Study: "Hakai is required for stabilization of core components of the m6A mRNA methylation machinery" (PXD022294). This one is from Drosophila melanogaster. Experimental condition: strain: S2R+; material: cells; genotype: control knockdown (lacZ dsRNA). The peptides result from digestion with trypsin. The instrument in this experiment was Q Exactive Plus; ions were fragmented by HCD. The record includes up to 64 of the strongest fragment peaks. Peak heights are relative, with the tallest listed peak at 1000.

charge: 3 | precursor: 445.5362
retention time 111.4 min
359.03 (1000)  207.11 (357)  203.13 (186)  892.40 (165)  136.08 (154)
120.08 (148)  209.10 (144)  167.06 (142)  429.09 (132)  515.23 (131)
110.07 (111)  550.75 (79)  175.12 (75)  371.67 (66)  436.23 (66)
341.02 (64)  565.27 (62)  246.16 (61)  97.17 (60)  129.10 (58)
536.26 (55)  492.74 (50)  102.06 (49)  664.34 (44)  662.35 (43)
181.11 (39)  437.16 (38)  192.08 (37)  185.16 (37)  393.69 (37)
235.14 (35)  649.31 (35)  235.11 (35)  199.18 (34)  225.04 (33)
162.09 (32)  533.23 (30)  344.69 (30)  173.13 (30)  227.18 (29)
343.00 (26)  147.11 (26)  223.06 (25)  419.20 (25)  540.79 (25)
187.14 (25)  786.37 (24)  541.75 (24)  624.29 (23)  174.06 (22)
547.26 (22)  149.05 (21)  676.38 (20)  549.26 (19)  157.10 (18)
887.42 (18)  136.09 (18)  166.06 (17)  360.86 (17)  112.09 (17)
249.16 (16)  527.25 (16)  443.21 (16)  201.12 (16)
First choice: SFAHC[+125.0477]VEW[+3.9949]AR
ID confidence: fairly high, 90%
PTMs: N-ethylmaleimide on C5 and oxidation to kynurenine on W8
Formula: C59H83N17O17S
Monoisotopic mass: 1333.5874 Da
Error: -0.4 ppm
Matched intensity: 34%
Cleavages seen: 9 of 9
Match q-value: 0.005
Matched peaks: 102.06 imm. E, 110.07 imm. H, 112.09 imm. R-17, 120.08 imm. F, 175.12 y1, 207.11 a2, 235.11 b2, 246.16 y2, 419.20 y3-17, 436.23 y3, 437.16 int(AHC[+125.0477]), 443.21 b4, 515.23 y7^2, 541.75 y8-18^2, 547.26 y4-18, 550.75 y8^2, 565.27 y4, 624.29 y9^2, 664.34 y5, 892.40 y6